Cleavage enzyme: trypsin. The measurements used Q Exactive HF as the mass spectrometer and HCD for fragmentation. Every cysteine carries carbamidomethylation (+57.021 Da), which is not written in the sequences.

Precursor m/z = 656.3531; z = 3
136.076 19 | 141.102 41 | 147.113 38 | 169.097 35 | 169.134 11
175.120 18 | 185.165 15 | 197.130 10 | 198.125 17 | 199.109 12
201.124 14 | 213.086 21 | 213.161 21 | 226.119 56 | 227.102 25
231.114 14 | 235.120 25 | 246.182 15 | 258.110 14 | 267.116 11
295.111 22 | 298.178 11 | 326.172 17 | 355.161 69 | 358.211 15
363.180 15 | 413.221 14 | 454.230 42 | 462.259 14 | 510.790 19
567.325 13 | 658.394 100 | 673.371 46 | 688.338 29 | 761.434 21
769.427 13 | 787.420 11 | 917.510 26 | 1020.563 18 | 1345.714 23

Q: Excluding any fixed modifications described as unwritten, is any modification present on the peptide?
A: No, nothing to report.

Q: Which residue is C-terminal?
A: K, that is, lysine.

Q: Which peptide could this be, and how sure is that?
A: PAPQEVPDLPHQPPAFVK 0.99

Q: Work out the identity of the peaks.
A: a2 at 141.10, y1 at 147.11, b2 at 169.10, y3^2 at 197.13, internal PQ-28 at 198.13, internal PD at 213.09, internal PQ at 226.12, internal PH at 235.12, y2 at 246.18, internal QE at 258.11, internal EVP at 326.17, internal PQE at 355.16, internal PHQ at 363.18, internal PPAF at 413.22, internal PQEV at 454.23, y8^2 at 462.26, y9^2 at 510.79, y10^2 at 567.33, y6 at 658.39, y12^2 at 673.37, internal PDLPHQ at 688.34, y7-17 at 769.43, y14^2 at 787.42, y9 at 1020.56, y12 at 1345.71

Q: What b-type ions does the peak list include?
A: b2.

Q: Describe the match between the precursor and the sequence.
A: Since the calculated m/z is 656.3510, the error works out to +3.2 ppm.